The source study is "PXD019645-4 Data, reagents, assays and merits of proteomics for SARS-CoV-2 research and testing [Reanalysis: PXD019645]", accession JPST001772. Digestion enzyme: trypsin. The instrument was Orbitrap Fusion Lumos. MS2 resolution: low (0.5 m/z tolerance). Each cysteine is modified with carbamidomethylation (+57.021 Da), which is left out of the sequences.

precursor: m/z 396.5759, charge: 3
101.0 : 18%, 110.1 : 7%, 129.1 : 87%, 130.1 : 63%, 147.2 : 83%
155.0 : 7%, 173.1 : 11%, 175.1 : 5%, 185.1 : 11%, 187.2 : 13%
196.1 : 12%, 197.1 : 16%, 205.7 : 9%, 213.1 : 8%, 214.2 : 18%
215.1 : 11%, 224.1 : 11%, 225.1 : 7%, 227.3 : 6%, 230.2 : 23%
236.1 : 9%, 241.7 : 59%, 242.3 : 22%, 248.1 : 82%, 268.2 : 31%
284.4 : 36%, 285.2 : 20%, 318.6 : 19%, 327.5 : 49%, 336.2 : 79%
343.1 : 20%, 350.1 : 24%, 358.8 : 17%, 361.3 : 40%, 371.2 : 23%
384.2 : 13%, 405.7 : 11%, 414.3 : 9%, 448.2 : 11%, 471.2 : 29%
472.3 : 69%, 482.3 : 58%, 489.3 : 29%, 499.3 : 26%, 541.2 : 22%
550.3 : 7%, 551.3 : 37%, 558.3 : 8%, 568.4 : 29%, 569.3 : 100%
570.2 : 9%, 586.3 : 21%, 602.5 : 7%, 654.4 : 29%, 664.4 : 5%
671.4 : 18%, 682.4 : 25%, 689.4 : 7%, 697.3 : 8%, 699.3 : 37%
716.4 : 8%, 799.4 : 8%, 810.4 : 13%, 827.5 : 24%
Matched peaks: 147.2: y1, 361.3: y3, 489.3: y4, 689.4: y6, 230.2: b2, 499.3: b4, 699.3: b6, 350.1: b6++, 129.1: y1-H2O, 558.3: y5-H2O, 213.1: b2-NH3, 101.0: a1, 343.1: b3 or y3-H2O, 414.3: b7++ or y7-H2O++, 472.3: b8++ or y4-NH3, 827.5: b7 or y7-H2O
Rank 1: KTLRLSQDVK [near certain, 99%]
Chemical formula: C51H94N16O16
Calculated monoisotopic mass: 1186.7034 Da
Cleavages seen: 5 of 9
Order not fixed by the main ion series: K1-T2, L3-R4, L5-S6, D8-V9